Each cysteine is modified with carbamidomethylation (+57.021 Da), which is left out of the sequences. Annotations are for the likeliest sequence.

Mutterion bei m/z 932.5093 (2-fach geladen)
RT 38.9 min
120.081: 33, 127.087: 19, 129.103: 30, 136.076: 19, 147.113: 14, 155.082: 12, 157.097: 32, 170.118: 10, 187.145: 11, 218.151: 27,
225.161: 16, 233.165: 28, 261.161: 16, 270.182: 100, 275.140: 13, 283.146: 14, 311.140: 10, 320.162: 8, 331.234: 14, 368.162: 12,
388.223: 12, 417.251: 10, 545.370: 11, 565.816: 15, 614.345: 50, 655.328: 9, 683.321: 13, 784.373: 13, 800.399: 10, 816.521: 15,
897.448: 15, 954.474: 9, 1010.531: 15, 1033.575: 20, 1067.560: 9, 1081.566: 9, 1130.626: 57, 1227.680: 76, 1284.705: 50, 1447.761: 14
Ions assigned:
mz,ion
147.113,y1 +K
218.151,y2 +A
331.234,y3 +L
545.370,y5 +TL
816.521,y7 +GK[+86.0368]
1033.575,y9 +GC
1130.626,y10 +P
565.816,y10 2+
1227.680,y11 +P
614.345,y11 2+
1284.705,y12 +G
1447.761,y13 +Y
157.097,b2 +GV
270.182,b3 +L
417.251,b4 +F
129.103,a2
127.087,int. GP-CO
155.082,int. GP
233.165,int. LF-CO
261.161,int. LF
283.146,int. FY-CO
311.140,int. FY
368.162,int. FYG
683.321,int. PPGCGK[+86.0368]
120.081,imm. F
136.076,imm. Y
Proposed peptides:
- GVLFYGPPGCGK[+86.0368]TLLAK	90%
Calculated monoisotopic mass: 1862.9964 Da | Mass error: +4.1 ppm | Cleavages seen: 12 of 16 | Protein match: Transitional endoplasmic reticulum ATPase (Vcp, Q01853) | Location: 513-529 | Species: Mus musculus | Observed mass: 1863.004 Da | Residues whose order the peaks leave open: G1-V2, G9-C10, G11-K12, T13-L14

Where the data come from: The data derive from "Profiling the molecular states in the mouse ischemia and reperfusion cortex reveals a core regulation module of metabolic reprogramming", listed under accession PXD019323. This sample is of Mus musculus origin. The proteins were cleaved with trypsin. Spectra from Q Exactive Plus, fragmentation method HCD.